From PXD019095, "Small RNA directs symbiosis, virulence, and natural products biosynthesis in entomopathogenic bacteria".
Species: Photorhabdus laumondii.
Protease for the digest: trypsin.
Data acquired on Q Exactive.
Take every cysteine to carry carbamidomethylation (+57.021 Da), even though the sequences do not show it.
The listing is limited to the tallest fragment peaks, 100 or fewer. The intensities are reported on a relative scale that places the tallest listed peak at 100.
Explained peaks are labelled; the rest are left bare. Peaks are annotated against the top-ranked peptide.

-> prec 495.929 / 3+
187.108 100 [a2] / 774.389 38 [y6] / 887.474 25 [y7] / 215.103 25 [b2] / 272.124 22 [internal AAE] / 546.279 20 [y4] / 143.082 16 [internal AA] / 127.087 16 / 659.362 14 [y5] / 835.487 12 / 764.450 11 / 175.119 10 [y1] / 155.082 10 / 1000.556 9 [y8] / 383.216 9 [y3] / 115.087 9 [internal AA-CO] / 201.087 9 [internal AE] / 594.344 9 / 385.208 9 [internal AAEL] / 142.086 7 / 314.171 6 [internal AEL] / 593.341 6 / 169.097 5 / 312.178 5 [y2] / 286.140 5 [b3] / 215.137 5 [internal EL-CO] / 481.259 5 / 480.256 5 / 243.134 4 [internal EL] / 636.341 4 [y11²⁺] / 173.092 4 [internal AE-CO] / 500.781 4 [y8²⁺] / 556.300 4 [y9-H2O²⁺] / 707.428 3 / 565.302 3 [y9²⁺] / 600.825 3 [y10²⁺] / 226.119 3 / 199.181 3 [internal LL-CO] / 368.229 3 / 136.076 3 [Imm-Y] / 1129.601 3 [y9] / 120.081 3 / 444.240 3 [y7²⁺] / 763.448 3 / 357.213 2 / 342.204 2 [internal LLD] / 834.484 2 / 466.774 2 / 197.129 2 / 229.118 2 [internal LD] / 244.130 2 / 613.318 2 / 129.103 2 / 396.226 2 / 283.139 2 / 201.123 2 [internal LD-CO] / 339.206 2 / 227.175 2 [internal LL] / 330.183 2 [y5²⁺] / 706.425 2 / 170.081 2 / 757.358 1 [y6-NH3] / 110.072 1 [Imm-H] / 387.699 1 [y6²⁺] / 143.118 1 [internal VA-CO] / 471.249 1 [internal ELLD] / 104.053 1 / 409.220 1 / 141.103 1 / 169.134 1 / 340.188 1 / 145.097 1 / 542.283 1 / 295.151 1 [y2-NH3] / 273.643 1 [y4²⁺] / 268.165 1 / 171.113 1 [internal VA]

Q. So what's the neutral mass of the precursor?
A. Neutral mass = 3 × (m/z − 1.00728) = 1484.765 Da.

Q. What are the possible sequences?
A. DVAAELLDIYAHR - 99%

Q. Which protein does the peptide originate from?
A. Transcription-repair-coupling factor (mfd, A0A6L9JII1), residues 562 to 574.

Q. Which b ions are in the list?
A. b2 and b3.

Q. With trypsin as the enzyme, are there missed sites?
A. The peptide contains none.

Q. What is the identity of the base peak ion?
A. The peak at m/z 187.108 is the ion a2, which here means the first 2 residues (DV), charge 1+, minus CO.